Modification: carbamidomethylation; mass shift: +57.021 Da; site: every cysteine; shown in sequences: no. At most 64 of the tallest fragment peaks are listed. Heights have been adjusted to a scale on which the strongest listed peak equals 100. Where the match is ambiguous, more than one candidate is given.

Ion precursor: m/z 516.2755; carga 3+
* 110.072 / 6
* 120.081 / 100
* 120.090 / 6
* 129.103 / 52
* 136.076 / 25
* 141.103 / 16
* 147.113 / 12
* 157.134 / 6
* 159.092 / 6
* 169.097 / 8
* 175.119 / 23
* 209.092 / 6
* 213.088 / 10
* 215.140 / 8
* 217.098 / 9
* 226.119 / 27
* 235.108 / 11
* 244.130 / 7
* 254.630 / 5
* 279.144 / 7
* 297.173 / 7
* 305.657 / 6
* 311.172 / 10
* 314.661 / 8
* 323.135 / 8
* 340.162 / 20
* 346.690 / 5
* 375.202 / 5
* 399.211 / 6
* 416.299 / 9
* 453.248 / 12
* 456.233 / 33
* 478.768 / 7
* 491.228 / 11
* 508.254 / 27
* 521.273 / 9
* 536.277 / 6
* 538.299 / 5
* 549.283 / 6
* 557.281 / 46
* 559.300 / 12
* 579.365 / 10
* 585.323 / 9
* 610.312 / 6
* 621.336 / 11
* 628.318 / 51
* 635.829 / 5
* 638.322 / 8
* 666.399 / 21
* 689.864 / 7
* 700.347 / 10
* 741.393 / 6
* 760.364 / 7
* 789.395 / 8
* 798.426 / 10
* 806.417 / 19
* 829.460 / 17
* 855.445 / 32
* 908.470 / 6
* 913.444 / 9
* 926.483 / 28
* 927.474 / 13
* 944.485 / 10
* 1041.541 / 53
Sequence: PAPQNIAGGLATGSHR - secure, 99%
Modifications: none
Elemental formula: C65H107N23O21
Calculated monoisotopic mass: 1545.8012 Da
Precursor mass error: +2.2 ppm
Backbone bonds with an ion: 11 of 15
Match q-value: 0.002
Taxon: Gibberella zeae
Peptide ends: one end was not made by the enzyme
Order not shown by the fragments: P1-A2, P3-N5, S14-H15
Annotation: y1 (175.119), y3 (399.211), y4 (456.233), y5 (557.281), y5^2 (279.144), y6 (628.318), y6^2 (314.661), y8 (798.426), y9 (855.445), y10 (926.483), y14^2 (689.864), b2 (169.097), b5 (508.254), b6 (621.336), b9 (806.417), y6-H2O (610.312), y6-H2O^2 (305.657), y10-H2O (908.470), b5-NH3 (491.228), b9-NH3 (789.395), a2 (141.103), internal PQN (340.162), internal PQNI (453.248), H immonium (110.072)

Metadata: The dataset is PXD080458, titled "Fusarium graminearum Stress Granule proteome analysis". Sample: Fusarium graminearum. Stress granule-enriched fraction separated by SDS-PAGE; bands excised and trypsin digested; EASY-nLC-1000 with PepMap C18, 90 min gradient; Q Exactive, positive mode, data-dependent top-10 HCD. Experimental condition: extract: stress granule-enriched fraction. Proteins were proteolysed with trypsin. Acquisition instrument: Q Exactive.